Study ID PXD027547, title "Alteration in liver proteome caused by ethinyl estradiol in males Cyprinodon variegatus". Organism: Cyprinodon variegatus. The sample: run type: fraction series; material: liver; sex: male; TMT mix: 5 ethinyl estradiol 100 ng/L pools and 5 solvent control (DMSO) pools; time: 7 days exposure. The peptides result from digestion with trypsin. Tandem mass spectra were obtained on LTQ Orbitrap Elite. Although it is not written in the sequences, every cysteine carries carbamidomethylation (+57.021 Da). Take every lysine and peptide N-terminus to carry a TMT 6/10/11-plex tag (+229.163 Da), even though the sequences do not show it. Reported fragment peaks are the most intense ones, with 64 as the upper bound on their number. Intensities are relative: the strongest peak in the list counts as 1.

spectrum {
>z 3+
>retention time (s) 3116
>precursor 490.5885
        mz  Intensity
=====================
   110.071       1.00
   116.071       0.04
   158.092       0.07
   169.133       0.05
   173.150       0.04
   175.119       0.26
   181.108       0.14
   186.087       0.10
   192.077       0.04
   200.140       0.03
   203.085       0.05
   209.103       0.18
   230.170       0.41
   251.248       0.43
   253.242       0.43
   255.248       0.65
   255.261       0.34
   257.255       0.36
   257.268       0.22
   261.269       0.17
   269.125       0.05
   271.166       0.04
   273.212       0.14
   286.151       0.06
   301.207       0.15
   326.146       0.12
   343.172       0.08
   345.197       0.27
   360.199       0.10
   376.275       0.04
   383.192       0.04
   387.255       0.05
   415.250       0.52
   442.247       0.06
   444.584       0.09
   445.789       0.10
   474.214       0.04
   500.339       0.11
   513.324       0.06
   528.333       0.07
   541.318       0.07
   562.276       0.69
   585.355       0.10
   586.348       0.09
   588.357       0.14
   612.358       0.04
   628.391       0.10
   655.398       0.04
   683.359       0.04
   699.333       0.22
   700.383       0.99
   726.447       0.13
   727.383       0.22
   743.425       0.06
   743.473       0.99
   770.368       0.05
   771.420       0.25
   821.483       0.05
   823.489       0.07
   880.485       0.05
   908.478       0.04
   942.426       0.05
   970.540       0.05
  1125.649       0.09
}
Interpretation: ANIGDAHAMGQR - 99%
Chemical formula: C57[13C]4H101N20[15N]O19S | Monoisotopic mass: 1468.7408 Da | Cleavages seen: 9 of 11 | Species: Cyprinodon variegatus | Neutral mass: 1468.744 Da | Stretches of unproven order: A8-M9, G10-Q11
Explained peaks: 110.071 -> immonium H, 700.383 -> b5, 562.276 -> y5, 415.250 -> b2, 230.170 -> tag ion, 175.119 -> y1, 771.420 -> b6, 699.333 -> y6, 209.103 -> internal-AH, 301.207 -> b1, 273.212 -> a1, 181.108 -> internal-AH-CO, 500.339 -> a3, 585.355 -> b4, 360.199 -> y3, 186.087 -> internal-GQ, 343.172 -> y3-NH3, 158.092 -> y1-NH3, 528.333 -> b3, 743.425 -> a6, 286.151 -> y2-NH3, 387.255 -> a2, 942.426 -> y9, 880.485 -> a7, 203.085 -> internal-AM, 770.368 -> y7, 908.478 -> b7, 474.214 -> y4-NH3, 683.359 -> b5-NH3